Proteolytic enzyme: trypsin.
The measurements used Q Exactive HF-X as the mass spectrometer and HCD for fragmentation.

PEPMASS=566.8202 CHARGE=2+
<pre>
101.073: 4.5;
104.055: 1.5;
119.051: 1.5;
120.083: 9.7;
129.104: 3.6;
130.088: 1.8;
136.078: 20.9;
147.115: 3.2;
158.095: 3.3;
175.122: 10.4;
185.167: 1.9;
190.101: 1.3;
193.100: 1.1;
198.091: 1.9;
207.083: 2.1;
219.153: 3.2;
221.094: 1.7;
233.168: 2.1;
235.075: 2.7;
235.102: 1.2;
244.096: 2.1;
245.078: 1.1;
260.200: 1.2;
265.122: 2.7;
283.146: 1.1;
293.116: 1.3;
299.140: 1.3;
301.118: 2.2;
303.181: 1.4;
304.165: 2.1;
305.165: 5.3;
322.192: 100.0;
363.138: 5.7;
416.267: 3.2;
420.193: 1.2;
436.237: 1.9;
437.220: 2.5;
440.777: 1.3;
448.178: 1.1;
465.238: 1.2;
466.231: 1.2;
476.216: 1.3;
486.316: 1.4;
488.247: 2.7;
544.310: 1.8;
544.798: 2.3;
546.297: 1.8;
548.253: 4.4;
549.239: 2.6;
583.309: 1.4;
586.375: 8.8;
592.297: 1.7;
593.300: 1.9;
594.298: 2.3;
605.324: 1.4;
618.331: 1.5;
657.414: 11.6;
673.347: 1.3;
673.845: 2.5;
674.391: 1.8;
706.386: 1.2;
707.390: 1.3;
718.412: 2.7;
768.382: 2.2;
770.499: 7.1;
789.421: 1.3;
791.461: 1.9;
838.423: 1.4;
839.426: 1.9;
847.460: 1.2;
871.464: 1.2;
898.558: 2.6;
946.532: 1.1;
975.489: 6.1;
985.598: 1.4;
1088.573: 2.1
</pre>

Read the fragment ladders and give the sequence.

A precursor at m/z 566.8202 with charge 2+ means a neutral mass of 1131.626 Da.

The y ladder begins at 19.018 (water plus a proton) and is read from the C-terminus:
y1 175.122: +156.104 = R
y2 303.181: +128.059 = Q
y3 416.267: +113.086 = L/I
y5 586.375: +170.108 = a gap that could be A + V, or G + L/I
y6 657.414: +71.039 = A
y7 770.499: +113.085 = L/I
y8 898.558: +128.059 = Q
y9 985.598: +87.040 = S
Remaining mass between the last y ion and MH+: 147.04 = M(+15.99)

b ions in order from the N-terminus, measured from a proton (1.007):
b2 235.075: +234.068 = a gap that could be M(+15.99) + S
b3 363.138: +128.063 = Q

These steps get as far as M(+15.99)SQLA[170.108 Da]LQR, leaving the gaps open. Leu and Ile weigh the same, so both are written L.

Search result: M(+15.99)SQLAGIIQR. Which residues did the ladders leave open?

- GI: calculated 170.106, observed 170.108
Peptide mass: 1131.607 Da (calculated).

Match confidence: 0.99
Peaks accounted for: {"y1": 175.12, "y2": 303.18, "y3": 416.27, "y5": 586.38, "y6": 657.41, "y7": 770.50, "y8": 898.56, "y9": 985.60, "b2": 235.08, "b3": 363.14, "y1-17": 158.10, "b3-64": 299.14, "a2": 207.08, "immonium Q": 101.07, "immonium M": 104.06}
Further peaks fit a co-eluting peptide: YGDQFIGEDKLEER, 3+, precursor 566.94. Ions: b2 221.09, y2 304.17, y4 546.30, y5 674.39, y6 789.42, y8 975.49, y9 1088.57